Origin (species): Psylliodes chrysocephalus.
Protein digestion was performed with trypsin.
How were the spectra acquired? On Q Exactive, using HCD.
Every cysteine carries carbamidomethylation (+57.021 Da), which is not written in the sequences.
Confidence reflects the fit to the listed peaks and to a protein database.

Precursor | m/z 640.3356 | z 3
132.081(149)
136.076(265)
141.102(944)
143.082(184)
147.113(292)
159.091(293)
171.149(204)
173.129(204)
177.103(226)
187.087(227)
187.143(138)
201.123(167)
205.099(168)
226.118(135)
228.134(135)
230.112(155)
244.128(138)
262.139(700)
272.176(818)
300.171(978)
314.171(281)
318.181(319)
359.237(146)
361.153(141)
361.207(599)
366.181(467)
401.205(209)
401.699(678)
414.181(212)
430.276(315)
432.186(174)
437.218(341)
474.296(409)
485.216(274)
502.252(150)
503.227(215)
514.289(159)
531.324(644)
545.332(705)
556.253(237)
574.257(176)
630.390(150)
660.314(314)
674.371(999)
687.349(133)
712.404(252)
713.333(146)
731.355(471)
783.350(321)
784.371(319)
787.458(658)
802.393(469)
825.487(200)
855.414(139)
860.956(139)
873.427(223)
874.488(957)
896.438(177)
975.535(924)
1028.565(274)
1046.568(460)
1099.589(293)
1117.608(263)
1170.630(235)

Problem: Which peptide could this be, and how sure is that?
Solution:
1. IWAGTMAAAATSLEALVDK: very high

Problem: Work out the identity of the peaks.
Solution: y1 147.113 | y2 262.139 | y3 361.207 | y4 474.296 | y5 545.332 | y6 674.371 | y7 787.458 | y8 874.488 | y9 975.535 | y10 1046.568 | y11 1117.608 | b2 300.171 | b6 660.314 | b7 731.355 | b8 802.393 | b9 873.427 | y2-H2O 244.128 | y10-H2O 1028.565 | y11-H2O 1099.589 | y12-H2O 1170.630 | y14-NH3++ 687.349 | b8-H2O 784.371 | b9-H2O 855.414 | a2 272.176 | int AA 143.082 | int SL-CO 173.129 | int SL 201.123 | int AGT 230.112 | int LEA 314.171 | int AGTM 361.153 | int SLEA 401.205 | immonium W 159.091
Probable co-eluting peptide: GFLINLIDSPGHVDFSSEVTAALR (4+, m/z 640.34): b2 205.099 | b3 318.181 | y3 359.237 | y4 430.276 | y5 531.324 | y6 630.390